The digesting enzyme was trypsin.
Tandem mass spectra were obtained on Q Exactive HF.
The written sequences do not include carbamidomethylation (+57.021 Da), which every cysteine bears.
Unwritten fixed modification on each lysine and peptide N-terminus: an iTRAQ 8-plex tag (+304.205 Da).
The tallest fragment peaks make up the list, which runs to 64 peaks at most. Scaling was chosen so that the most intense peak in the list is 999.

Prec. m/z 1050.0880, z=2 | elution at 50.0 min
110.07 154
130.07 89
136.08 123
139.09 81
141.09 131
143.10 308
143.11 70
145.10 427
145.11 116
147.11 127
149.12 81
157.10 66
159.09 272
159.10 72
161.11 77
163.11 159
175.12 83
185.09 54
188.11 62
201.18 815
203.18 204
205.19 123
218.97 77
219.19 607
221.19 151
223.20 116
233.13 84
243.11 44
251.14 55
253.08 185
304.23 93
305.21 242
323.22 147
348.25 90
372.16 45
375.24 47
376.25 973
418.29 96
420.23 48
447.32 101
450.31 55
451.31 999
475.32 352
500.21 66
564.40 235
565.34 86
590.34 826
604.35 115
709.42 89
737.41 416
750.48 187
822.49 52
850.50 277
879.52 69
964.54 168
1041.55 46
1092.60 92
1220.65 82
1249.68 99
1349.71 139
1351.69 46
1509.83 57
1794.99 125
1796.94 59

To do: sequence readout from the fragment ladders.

Precursor m/z = 1050.0880, charge = 2+, neutral mass = 2098.161 Da.

From the C-terminus, the y series, with water plus one proton (19.018) as its origin:
y1 451.31: +432.29 = K(+304.21)
y2 564.40: +113.09 = L/I
y3 750.48: +186.08 = W
y4 879.52: +129.04 = E
y? 1249.68: +370.16 = residues not identified by this step
y? 1509.83: +260.15 = a gap that fits F + L/I (order open)
Mass difference, last y ion to MH+: 589.34 = a gap that fits E + R, or V + W, after taking off the terminal +304.21 (order open)

b ions: N-terminus first, starting mass one proton (1.007):
b1 376.25: +375.24 = A with the terminal +304.21
b2 475.32: +99.07 = V
b3 590.34: +115.02 = D
b4 737.41: +147.07 = F
b5 850.50: +113.09 = L/I
b6 964.54: +114.04 = N
b7 1092.60: +128.06 = Q
b8 1220.65: +128.05 = Q
b9 1349.71: +129.06 = E
Delta (MH+ - H2O - last b): 731.45 = residues not identified by this step

Sequence matched: AVDFINQQEWIK (theoretical mass 2098.167 Da). The steps do not tell L from I, so the letters chosen there are not shown by the ladders.

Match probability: 0.99
Marked peaks: 451.31 [y1] | 376.25 [b1] | 590.34 [b3] | 737.41 [b4] | 475.32 [b2] | 850.50 [b5] | 159.09 [Imm-W] | 305.21 [intact tag] | 564.40 [y2] | 750.48 [y3] | 964.54 [b6] | 1349.71 [b9] | 447.32 [a2] | 1249.68 [y7] | 1092.60 [b7] | 348.25 [a1] | 709.42 [a4] | 1220.65 [b8] | 879.52 [y4] | 500.21 [int(NQQE)] | 1509.83 [y9] | 243.11 [int(NQ)]